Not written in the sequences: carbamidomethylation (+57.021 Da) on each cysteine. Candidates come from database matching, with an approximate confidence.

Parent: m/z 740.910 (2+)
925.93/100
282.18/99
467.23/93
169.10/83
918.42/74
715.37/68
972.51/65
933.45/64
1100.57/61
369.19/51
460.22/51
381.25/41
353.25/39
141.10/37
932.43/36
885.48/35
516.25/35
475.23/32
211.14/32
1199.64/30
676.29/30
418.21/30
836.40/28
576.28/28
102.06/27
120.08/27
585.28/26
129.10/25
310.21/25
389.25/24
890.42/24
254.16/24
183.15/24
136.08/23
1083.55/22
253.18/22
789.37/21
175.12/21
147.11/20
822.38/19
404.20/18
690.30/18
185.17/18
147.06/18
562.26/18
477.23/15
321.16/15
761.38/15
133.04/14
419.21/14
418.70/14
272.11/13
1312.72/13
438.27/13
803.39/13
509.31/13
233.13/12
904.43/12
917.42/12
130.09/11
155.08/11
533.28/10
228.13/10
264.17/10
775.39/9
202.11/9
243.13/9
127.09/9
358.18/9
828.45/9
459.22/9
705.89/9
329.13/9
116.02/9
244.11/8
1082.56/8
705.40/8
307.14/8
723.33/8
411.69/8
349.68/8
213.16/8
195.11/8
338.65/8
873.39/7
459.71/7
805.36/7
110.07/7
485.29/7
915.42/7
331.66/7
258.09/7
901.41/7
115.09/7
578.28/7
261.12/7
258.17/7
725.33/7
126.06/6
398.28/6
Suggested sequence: APLVQSGLPNDTLR - very high, 99%
Formula: C64H109N19O21; Bond coverage: 10 of 13; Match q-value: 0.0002; Protein match: RME1, RME-1/EHD family ATPase with a C-terminal EH domain (RME1, D7G401); Protein positions: 521-534; Residues whose order the peaks leave open: P9-D11, T12-L13
Peak assignments: y1 at 175.12; y3 at 389.25; y6 at 715.37; y7 at 828.45; y8 at 885.48; y9 at 972.51; y10 at 1100.57; y11 at 1199.64; y12 at 1312.72; y13++ at 705.40; b2 at 169.10; b3 at 282.18; b4 at 381.25; b5 at 509.31; y10-H2O at 1082.56; y10-NH3 at 1083.55; b3-H2O at 264.17; a2 at 141.10; a4 at 353.25; internal PLV at 310.21; internal PLVQ at 438.27; y13++ 13C at 705.89

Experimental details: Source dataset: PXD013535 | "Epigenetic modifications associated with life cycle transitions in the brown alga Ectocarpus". Sample organism: Ectocarpus siliculosus. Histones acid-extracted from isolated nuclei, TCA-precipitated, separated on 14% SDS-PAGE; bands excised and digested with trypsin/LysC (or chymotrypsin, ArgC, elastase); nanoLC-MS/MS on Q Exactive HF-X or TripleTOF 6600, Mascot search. Conditions of this sample: strain: Ec32; material: histones from isolated nuclei; extract: acid-extracted histones, SDS-PAGE gel band, protease digest. Protein cleavage by trypsin. Recorded with HCD fragmentation (instrument: Q Exactive HF-X).